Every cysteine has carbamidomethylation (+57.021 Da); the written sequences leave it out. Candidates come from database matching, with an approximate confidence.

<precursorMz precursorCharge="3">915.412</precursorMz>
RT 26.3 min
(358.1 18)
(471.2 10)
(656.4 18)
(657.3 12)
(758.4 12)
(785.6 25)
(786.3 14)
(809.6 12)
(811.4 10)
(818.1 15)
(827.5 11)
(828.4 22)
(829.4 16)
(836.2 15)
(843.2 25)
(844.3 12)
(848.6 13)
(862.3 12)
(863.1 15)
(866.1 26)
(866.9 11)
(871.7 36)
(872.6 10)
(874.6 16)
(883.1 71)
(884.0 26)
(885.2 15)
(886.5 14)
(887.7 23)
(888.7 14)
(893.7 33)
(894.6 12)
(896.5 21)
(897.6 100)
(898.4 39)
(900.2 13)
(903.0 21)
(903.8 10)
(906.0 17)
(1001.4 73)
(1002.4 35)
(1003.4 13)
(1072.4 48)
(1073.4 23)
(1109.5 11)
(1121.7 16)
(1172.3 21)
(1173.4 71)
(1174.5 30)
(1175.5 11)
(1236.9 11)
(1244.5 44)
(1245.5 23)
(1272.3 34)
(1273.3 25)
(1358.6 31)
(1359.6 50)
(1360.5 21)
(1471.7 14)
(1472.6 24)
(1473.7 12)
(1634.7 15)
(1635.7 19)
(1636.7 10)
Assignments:
843.2,y(6)
1001.4,y(8)
1072.4,y(9)
1173.4,y(10)
1244.5,y(11)
1358.6,y(12)
1471.7,y(13)
1634.7,y(14)
818.1,y(14)++
1121.7,y(20)++
1172.3,y(21)++
1236.9,y(22)++
1272.3,y(23)++
848.6,y(23)+++
786.3,b(8)
785.6,b(15)++
836.2,b(16)++
871.7,b(17)++
900.2,b(18)++
866.1,b(24)+++
906.0,y(16)-H2O++
896.5,b(9)-H2O
844.3,y(6) isotope
1002.4,y(8) isotope
1073.4,y(9) isotope
1174.5,y(10) isotope
1245.5,y(11) isotope
1635.7,y(14) isotope
Candidate: AQAETGEVKGHYLNATAGTCEEM(+15.99)MK with an M+2 precursor
Match probability: 0.50
Other possibilities: AQAETGEVKGHYLNATAGTCEEMM(+15.99)K with an M+2 precursor (0.45)
Protein: Ribulose bisphosphate carboxylase large chain (rbcL, P00877)
Residues: 228-252
Protein's organism: Chlamydomonas reinhardtii
Measured neutral mass: 2743.214 Da (M+2 peak)

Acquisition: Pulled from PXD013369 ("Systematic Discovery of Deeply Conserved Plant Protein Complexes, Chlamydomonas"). Derived from Chlamydomonas reinhardtii. Sample conditions: run type: fraction series; material: whole cells; fraction: 50. The enzyme used for digestion was trypsin. MS/MS fragmentation: CID. MS2 resolution: low (0.5 m/z tolerance).